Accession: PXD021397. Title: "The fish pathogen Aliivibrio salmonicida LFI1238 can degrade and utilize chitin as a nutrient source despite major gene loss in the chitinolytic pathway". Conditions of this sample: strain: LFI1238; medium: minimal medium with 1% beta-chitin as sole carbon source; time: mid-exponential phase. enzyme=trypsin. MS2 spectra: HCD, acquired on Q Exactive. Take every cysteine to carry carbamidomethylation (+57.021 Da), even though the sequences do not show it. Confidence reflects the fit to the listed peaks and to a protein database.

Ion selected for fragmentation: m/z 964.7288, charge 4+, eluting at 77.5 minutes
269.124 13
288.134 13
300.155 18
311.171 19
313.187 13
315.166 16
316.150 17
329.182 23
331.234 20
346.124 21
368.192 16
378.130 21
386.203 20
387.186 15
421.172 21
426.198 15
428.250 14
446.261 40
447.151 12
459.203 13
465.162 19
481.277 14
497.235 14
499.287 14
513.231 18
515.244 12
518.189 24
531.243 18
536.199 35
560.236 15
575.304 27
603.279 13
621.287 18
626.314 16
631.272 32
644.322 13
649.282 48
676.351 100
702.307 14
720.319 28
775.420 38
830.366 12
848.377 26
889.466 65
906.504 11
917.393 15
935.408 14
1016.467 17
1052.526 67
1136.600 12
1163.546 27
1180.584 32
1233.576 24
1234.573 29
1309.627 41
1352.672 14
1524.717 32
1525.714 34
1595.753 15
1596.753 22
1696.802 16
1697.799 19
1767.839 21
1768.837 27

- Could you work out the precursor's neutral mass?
  Subtract 1.00728 from the m/z and multiply the result by 4: 3854.886 Da.

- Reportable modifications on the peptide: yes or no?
  No, there is none to report.

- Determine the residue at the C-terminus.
  Lysine, i.e. K.

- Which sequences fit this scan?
  - ASFDDIAQSVQAISDINTLVATASQEQYNVTEDIAK (near certain, 99%)

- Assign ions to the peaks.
  288.13: b3-H2O+
300.16: DIA internal
311.17: INT-H2O internal
313.19: IAQ internal
315.17: QSV internal
316.15: ISD internal
329.18: INT internal
331.23: y3+
346.12: TED internal
378.13: FDD internal
386.20: AQSV internal
387.19: AISD internal
421.17: b4+
428.25: y4-H2O+
446.26: y4+
465.16: SFDD internal
518.19: b5-H2O+
536.20: b5+
575.30: y5+
621.29: a6+
631.27: b6-H2O+
649.28: b6+
676.35: y6+
702.31: b7-H2O+
720.32: b7+
775.42: y7+
830.37: b8-H2O+
848.38: b8+
889.47: y8+
917.39: b9-H2O+
935.41: b9+
1016.47: b10-H2O+
1052.53: y9+
1180.58: y10+
1233.58: b12+
1234.57: b12+ isotope
1309.63: y11+
1524.72: y13+
1525.71: y13+ isotope
1595.75: y14+
1596.75: y14+ isotope
1696.80: y15+
1697.80: y15+ isotope
1767.84: y16+
1768.84: y16+ isotope

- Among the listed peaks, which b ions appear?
  b4, b5, b6, b7, b8, b9 and b12.